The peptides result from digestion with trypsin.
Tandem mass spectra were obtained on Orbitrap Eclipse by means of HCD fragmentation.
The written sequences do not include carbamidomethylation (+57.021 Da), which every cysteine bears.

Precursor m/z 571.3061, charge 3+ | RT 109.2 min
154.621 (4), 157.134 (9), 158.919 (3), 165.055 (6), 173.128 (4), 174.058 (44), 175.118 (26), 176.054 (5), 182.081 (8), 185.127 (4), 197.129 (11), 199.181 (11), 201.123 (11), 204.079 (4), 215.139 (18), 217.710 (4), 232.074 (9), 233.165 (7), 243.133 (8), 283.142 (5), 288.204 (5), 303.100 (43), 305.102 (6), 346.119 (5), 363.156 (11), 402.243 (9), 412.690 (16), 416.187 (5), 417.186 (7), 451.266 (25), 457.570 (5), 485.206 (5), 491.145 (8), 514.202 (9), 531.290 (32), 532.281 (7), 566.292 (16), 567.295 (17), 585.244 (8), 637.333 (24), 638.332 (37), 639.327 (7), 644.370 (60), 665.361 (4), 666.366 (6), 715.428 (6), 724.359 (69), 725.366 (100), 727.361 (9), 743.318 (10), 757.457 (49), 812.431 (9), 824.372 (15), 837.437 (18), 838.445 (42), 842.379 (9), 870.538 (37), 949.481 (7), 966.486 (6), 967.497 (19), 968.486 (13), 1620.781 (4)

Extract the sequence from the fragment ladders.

The neutral mass of the precursor (m/z 571.3061, 3+) is 1710.896 Da.

Reading from the C-terminal end, the y series starts at water plus a proton (19.018):
y1 175.118: +156.100 = R
y2 288.204: +113.086 = L/I
y3 402.243: +114.039 = N
y4 531.290: +129.047 = E
y5 644.370: +113.080 = L/I
y6 757.457: +113.087 = L/I
y7 870.538: +113.081 = L/I
Last y -> MH+ (whole peptide): 841.37 = a stretch of undetermined residues

b series read N-terminus first; origin at a proton (1.007):
b2 232.074: +231.067 = a gap that could be A + C(+57.02)
b3 346.119: +114.045 = N
b5 514.202: +168.083 = a gap that could be A + P
b6 585.244: +71.042 = A
b8 743.318: +158.074 = a gap that could be A + S, or G + T
b9 842.379: +99.061 = V

Result: (231.067 Da)N(168.083 Da)A(158.074 Da)VLLLENLR, incomplete where a mass is shown. Any L could be I.

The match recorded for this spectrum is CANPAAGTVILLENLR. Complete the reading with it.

The gap of 231.067 is C[Carbamidomethyl]A, calculated 231.068.
The gap of 168.083 is PA, calculated 168.090.
The gap of 158.074 is GT, calculated 158.069.
Whole peptide: calculated 1710.909 Da, measured 1710.896.

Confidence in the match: high
Explained peaks:
  175.118 y1
  204.079 a2
  232.074 b2
  283.142 internal ANP
  288.204 y2
  346.119 b3
  402.243 y3
  514.202 b5
  531.290 y4
  585.244 b6
  644.370 y5
  743.318 b8
  757.457 y6
  824.372 b9-H2O
  842.379 b9
  870.538 y7